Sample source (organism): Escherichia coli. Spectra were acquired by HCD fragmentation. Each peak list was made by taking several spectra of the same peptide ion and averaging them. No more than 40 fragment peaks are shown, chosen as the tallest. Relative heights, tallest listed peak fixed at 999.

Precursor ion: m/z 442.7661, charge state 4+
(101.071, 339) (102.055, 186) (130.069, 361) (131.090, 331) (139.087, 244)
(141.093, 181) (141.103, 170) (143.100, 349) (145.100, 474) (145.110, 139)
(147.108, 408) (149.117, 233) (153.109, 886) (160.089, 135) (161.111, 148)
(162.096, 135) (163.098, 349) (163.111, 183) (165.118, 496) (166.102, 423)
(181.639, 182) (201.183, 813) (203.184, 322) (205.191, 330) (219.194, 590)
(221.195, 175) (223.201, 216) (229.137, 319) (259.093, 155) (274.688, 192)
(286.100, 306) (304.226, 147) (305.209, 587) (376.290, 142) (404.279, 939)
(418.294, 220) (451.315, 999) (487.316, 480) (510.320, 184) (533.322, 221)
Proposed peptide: [+304.2054]-VTGQALTVNEK[+304.2054], probability 0.60
What each peak is: 101.07 is Imm-Q, 102.06 is Imm-E, 305.21 is whole tag, 376.29 is a1, 404.28 is b1, 451.32 is y1, 487.32 is b2-H2O